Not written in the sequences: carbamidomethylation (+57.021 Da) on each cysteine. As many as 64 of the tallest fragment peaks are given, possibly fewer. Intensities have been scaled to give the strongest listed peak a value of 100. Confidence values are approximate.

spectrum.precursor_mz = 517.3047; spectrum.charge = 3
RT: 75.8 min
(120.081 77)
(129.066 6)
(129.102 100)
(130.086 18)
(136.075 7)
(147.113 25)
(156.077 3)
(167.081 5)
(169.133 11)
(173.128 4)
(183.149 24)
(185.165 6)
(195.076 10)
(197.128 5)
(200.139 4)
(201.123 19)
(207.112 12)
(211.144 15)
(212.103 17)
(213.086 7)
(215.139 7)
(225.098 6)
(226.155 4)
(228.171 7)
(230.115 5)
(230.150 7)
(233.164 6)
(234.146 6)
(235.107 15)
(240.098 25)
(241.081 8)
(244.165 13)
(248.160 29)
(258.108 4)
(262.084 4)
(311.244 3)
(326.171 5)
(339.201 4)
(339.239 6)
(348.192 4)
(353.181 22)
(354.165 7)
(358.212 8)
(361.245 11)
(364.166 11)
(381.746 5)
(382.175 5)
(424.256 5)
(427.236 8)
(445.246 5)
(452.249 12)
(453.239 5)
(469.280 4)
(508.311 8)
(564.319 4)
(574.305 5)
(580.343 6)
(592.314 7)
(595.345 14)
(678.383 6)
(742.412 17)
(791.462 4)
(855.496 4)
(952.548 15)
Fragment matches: y1 +K (147.113) | y2 +T (248.160) | y3 +I (361.245) | y4 +F (508.311) | y5 +S (595.345) | y6 +F (742.412) | y7 +L (855.496) | y8 +P (952.548) | b2 +QE (258.108) | y1-H2O (129.102) | y1-NH3 (130.086) | y2-H2O (230.150) | b2-H2O (240.098) | b2-NH3 (241.081) | b3-H2O (353.181) | b3-NH3 (354.165) | b4-H2O (452.249) | b4-NH3 (453.239) | b5-H2O (580.343) | b6-NH3 (678.383) | b6-H2O(2+) (339.201) | b7-NH3 (791.462) | b8-H2O(2+) (469.280) | a2 (230.115) | int. PL-CO (183.149) | int. IT-H2O (197.128) | int. FS-CO (207.112) | int. PL (211.144) | int. IT (215.139) | int. KP (226.155) | int. VK (228.171) | int. FS (235.107) | int. KPL (339.239) | int. LFS (348.192) | int. PLF (358.212) | int. FSF-H2O (364.166) | int. FSF (382.175) | int. PLFS (445.246) | int. PLFSF (592.314) | immonium F (120.081)
Possible peptides:
1. QEIVKPLFSFITK | 0.99
Modified residues: none | Calculated monoisotopic mass: 1548.8916 Da | Precursor error: +0.5 ppm | Intensity explained: 77% | Bonds covered: 9 of 12 | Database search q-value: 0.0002 | Protein: Uncharacterized protein (TDE_1128, Q73NM4) | Neutral mass: 1548.892 Da | Stretches of unproven order: Q1-E2, I3-K5

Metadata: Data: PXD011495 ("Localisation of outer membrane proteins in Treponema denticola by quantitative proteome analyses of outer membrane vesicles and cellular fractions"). The biological material was derived from Treponema denticola ATCC 35405. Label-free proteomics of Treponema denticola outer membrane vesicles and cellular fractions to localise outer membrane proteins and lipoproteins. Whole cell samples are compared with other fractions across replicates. Sample details: strain: ATCC 35405. Cleaved with trypsin. Spectrometer: Q Exactive.